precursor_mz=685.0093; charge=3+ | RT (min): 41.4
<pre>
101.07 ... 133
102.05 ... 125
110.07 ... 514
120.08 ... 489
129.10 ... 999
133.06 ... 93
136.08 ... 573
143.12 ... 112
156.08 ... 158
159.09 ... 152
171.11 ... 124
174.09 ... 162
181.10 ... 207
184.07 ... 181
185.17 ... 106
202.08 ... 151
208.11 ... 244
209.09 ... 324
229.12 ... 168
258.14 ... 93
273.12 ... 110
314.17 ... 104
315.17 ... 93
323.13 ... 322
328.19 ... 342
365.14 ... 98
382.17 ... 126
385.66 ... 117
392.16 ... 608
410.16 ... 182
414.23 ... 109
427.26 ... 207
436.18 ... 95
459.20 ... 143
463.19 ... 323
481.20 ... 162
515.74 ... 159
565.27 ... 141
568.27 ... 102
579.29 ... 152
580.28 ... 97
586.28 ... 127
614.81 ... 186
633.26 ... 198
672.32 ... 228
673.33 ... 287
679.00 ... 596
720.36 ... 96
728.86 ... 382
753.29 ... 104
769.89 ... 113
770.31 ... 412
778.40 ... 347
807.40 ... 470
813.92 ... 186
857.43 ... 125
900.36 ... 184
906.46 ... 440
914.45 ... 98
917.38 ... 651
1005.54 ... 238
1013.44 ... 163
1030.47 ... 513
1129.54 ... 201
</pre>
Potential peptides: {"QPNSAVLDVVIFHRDDNN": 0.99}
Modifications: none | Calculated mass: 2052.0025 Da | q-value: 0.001 | From protein: Allergen Cr-PI (LOC103514781, A0A1S4EI64) | Protein's organism: Diaphorina citri | Measured neutral mass: 2052.006 Da | Order taken from the database: Q1-P2, R14-N17
Explained peaks: 101.07 is a1, 110.07 is imm. H, 120.08 is imm. F, 133.06 is y1, 143.12 is int AV-CO, 171.11 is int AV, 174.09 is int NS-CO, 184.07 is int NS-H2O, 202.08 is int NS, 208.11 is b2-H2O, 209.09 is b2-NH3, 229.12 is int LD, 258.14 is int SAV, 273.12 is int NSA, 314.17 is int DVV, 323.13 is b3-NH3, 328.19 is int VLD, 385.66 is y6++, 410.16 is b4-NH3, 427.26 is int VLDV, 459.20 is y7++, 481.20 is b5-NH3, 515.74 is y8++, 565.27 is y9++, 579.29 is b6-H2O, 580.28 is b6-NH3, 614.81 is y10++, 633.26 is y5, 672.32 is y11++, 679.00 is p-H2O+++, 720.36 is y12-NH3++, 728.86 is y12++, 753.29 is y6-NH3, 769.89 is y13-NH3++, 770.31 is y6, 778.40 is y13++, 807.40 is b8-H2O, 813.92 is y14++, 857.43 is y15++, 900.36 is y7-NH3, 906.46 is b9-H2O, 914.45 is y16++, 917.38 is y7, 1005.54 is b10-H2O, 1013.44 is y8-NH3, 1030.47 is y8, 1129.54 is y9

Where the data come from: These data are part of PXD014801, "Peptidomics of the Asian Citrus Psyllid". The biological material was derived from Diaphorina citri. The peptides were measured without protease digestion. The experiment used Orbitrap Fusion Lumos as its mass spectrometer.